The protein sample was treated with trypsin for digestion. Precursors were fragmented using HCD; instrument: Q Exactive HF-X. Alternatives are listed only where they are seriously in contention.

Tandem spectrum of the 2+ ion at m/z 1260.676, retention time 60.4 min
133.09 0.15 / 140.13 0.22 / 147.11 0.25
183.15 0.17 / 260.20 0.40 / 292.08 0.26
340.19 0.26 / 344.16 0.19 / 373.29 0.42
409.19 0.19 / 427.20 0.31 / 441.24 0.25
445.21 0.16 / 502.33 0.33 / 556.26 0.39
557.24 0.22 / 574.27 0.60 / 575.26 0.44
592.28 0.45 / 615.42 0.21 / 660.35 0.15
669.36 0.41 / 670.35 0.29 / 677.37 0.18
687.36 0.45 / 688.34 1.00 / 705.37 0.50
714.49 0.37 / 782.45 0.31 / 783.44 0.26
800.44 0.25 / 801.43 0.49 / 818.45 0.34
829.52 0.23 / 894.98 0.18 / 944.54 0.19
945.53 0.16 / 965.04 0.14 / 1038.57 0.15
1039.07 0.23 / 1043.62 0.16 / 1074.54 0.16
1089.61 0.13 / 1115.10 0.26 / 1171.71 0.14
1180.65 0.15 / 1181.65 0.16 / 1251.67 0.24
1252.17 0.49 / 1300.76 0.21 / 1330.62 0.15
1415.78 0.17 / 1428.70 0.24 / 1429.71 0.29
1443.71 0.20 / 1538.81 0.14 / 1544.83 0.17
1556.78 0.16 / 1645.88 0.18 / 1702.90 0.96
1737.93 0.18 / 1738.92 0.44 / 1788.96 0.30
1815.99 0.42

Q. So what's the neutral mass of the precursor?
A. 2519.337 Da, i.e. (m/z − 1.00728) × 2.

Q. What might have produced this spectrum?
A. {"AGNTTFIIGTEDEKVDDVLEIIK": "almost certain, 99%"}

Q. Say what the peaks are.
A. y1 147.11; y2 260.20; y3 373.29; y4 502.33; y5 615.42; y6 714.49; y7 829.52; y8 944.54; y9 1043.62; y10 1171.71; y11 1300.76; y12 1415.78; y13 1544.83; y14 1645.88; y15 1702.90; y16 1815.99; y17(2+) 965.04; y18(2+) 1038.57; b4 344.16; b5 445.21; b6 592.28; b7 705.37; b8 818.45; b20(2+) 1074.54; b5-18 427.20; b6-18 574.27; b6-17 575.26; b7-18 687.36; b7-17 688.34; b8-18 800.44; b8-17 801.43; a7 677.37; prec-18(2+) 1251.67; prec-17(2+) 1252.17; y18(2+) iso1 1039.07

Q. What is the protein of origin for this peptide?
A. Signal transduction receptor, cyclic di-AMP binding (darA, A0A1D2KF89, Brochothrix thermosphacta), residues 39 to 61.

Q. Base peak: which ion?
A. Identity of m/z 688.34: b7-17 - the first 7 residues (AGNTTFI), charge 1+ after loss of ammonia.

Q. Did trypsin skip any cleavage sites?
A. Cleavage did not occur after K14; the total is 1.